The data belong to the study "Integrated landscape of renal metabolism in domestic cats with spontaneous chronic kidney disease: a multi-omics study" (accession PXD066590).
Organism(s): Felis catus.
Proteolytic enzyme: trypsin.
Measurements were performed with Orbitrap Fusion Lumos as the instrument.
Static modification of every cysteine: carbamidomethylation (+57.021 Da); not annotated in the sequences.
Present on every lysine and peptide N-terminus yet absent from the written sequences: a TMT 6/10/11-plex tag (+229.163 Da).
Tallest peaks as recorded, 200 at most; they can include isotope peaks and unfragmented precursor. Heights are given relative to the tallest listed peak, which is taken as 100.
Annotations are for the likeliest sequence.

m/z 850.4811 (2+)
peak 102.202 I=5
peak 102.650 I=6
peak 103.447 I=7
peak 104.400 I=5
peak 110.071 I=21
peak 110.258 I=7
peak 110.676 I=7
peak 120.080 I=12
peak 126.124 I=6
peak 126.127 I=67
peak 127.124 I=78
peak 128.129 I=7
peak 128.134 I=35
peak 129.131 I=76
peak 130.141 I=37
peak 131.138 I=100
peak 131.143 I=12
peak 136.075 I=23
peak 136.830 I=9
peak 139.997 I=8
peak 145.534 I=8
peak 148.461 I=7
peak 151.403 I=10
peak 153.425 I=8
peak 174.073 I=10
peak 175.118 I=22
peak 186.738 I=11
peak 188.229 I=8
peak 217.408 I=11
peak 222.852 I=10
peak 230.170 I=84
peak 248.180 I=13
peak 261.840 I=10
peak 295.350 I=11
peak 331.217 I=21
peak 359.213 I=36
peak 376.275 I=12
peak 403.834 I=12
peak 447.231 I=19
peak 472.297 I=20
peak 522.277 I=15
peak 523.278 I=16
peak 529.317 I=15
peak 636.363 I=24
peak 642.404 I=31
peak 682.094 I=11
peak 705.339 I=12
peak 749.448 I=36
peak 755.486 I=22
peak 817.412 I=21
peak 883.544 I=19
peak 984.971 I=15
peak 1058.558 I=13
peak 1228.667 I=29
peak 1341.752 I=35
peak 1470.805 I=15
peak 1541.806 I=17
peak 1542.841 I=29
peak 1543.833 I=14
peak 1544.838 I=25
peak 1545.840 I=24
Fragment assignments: 175.118 y1 +R | 447.231 y5 | 817.412 y8 +LQE | 1058.558 y10 +LQ | 1228.667 y12 +GL | 1341.752 y13 +L | 359.213 b1 +E | 472.297 b2 +L | 529.317 b3 +G | 642.404 b4 +L | 755.486 b5 +L | 883.544 b6 +Q | 331.217 a1 | 230.170 cleaved tag | 126.124 reporter | 126.127 reporter | 127.124 reporter | 128.129 reporter | 128.134 reporter | 129.131 reporter | 130.141 reporter | 131.138 reporter | 131.143 reporter
Suggested sequence: ELGLLQLQEGASGR [99%]
Mods: only the fixed ones
Molecular formula: C70[13C]4H127N20[15N]O24
Monoisotopic mass: 1698.9467 Da
Error: +0.5 ppm
Intensity explained: 61%
Residues whose order the peaks leave open: L7-E9, G10-G13